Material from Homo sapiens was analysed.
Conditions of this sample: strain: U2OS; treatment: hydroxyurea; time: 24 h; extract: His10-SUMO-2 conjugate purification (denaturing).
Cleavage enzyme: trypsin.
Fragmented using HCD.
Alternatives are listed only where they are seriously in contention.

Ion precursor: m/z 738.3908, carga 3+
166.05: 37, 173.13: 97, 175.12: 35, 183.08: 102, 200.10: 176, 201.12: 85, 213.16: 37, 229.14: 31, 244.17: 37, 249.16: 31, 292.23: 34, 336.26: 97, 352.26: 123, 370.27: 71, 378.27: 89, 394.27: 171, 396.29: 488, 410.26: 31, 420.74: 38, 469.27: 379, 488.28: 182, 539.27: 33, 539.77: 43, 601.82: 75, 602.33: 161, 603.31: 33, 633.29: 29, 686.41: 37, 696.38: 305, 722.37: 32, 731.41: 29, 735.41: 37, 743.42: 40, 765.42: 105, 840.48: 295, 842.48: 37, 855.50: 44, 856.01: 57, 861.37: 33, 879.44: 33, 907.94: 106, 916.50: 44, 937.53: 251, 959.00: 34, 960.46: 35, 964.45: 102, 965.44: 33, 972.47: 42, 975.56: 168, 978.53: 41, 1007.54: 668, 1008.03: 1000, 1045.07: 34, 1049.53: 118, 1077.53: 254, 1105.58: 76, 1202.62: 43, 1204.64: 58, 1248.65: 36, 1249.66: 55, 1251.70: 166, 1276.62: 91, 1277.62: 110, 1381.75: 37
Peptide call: AQPSYERPSFLPPGPGLMLR
Confidence: very likely
Other candidates: none
Modified residues: none
Chemical formula: C101H157N27O27S
Calculated monoisotopic mass: 2212.1463 Da
Matched intensity: 45%
Protein: SH3 and multiple ankyrin repeat domains protein 1 (SHANK1, Q9Y566)
Position in protein: 868-887
Organism: Homo sapiens
Stretches of unproven order: A1-Q2, S4-R7, P8-L11, P15-L19
Annotation: 175.12 (y1); 686.41 (y6); 743.42 (y7); 840.48 (y8); 420.74 (y8++); 937.53 (y9); 469.27 (y9++); 1381.75 (y13); 959.00 (y17++); 1007.54 (y18++); 200.10 (b2); 1276.62 (b11); 183.08 (b2-NH3); 1248.65 (a11); 1008.03 (y18++ iso1); 1277.62 (b11 iso1)